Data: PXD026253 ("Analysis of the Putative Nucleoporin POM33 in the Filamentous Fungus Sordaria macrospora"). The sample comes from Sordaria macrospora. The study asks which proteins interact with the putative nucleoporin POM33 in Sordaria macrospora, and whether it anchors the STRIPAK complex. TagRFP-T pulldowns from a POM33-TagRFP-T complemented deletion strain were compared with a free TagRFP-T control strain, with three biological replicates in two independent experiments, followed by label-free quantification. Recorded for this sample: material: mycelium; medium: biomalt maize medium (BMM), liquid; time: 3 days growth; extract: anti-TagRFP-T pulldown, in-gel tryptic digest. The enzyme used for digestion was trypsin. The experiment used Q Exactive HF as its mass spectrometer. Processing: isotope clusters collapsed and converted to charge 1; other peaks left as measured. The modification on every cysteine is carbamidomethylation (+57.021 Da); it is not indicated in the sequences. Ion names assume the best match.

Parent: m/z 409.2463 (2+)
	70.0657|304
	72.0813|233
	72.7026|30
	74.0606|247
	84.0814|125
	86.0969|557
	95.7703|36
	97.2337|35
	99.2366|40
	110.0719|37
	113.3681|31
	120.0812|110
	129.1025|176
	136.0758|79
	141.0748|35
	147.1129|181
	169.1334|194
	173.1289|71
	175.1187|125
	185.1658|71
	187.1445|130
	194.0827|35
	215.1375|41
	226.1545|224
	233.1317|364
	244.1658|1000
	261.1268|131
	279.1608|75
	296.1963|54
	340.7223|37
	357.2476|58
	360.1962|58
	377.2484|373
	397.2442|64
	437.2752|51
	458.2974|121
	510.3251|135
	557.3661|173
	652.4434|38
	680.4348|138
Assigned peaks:
147.1129 y1
244.1658 y2
357.2476 y3
458.2974 y4
557.3661 y5
261.1268 b2
360.1962 b3
129.1025 y1-H2O
226.1545 y2-H2O
652.4434 y6-H2O
296.1963 b3-CH4SO
397.2442 b4-CH4SO
510.3251 b5-CH4SO
233.1317 a2
377.2484 precursor-CH4SO^2
187.1445 TI-CO internal
215.1375 TI internal
70.0657 immonium P
72.0813 immonium V
74.0606 immonium T
84.0814 immonium K-NH3
86.0969 immonium L/I
Possible identities:
1. M[+15.9949]LVTIPK, 0.99
PTMs: oxidation on M1 | Calculated mass: 816.4779 Da | Precursor error: +0.2 ppm | Matched intensity: 80% | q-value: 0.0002 | Species: Sordaria macrospora | Precursor neutral mass: 816.478 Da